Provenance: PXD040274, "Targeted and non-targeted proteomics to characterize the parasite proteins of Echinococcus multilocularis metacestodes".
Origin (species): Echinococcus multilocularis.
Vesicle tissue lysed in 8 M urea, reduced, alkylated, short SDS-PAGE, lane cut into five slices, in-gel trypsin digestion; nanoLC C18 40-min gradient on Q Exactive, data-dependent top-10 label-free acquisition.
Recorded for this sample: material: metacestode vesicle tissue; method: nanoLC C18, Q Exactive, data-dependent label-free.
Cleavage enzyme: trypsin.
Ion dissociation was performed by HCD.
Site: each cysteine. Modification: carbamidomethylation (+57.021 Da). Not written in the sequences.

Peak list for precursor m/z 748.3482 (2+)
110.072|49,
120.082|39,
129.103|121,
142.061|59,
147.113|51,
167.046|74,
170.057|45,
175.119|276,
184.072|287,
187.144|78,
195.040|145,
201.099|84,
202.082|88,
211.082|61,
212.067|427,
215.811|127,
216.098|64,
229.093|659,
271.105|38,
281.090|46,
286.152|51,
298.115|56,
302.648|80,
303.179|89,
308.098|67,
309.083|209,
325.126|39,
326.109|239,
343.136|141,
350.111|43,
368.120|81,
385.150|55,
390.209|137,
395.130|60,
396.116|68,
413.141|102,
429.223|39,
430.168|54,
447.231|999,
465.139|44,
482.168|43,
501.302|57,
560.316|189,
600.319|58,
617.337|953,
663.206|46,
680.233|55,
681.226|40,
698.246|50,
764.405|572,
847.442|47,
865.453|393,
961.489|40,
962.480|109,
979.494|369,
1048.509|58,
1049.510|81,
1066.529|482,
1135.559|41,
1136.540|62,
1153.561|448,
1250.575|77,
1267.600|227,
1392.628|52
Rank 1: NNNSSNTFGIGSQR [0.99]
Molecular formula: C59H94N22O24
Monoisotopic mass: 1494.6811 Da
Precursor mass error: +0.5 ppm
Cleavages seen: 12 of 13
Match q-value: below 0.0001
Species: Echinococcus multilocularis
Observed mass: 1494.682 Da
Order taken from the database: none
Assigned peaks:
| m/z | ion |
|---|---|
| 175.119 | y_1 +R |
| 303.179 | y_2 +Q |
| 390.209 | y_3 +S |
| 447.231 | y_4 +G |
| 560.316 | y_5 +I |
| 617.337 | y_6 +G |
| 764.405 | y_7 +F |
| 865.453 | y_8 +T |
| 979.494 | y_9 +N |
| 1066.529 | y_10 +S |
| 1153.561 | y_11 +S |
| 1267.600 | y_12 +N |
| 229.093 | b_2 +NN |
| 343.136 | b_3 +N |
| 430.168 | b_4 +S |
| 286.152 | y_2-NH3 |
| 429.223 | y_4-H2O |
| 847.442 | y_8-H2O |
| 961.489 | y_9-H2O |
| 1048.509 | y_10-H2O |
| 1049.510 | y_10-NH3 |
| 1135.559 | y_11-H2O |
| 1136.540 | y_11-NH3 |
| 1250.575 | y_12-NH3 |
| 211.082 | b_2-H2O |
| 212.067 | b_2-NH3 |
| 325.126 | b_3-H2O |
| 326.109 | b_3-NH3 |
| 413.141 | b_4-NH3 |
| 201.099 | a_2 |
| 184.072 | int NS-H2O |
| 202.082 | int NS |
| 216.098 | int NT |
| 120.082 | imm. F |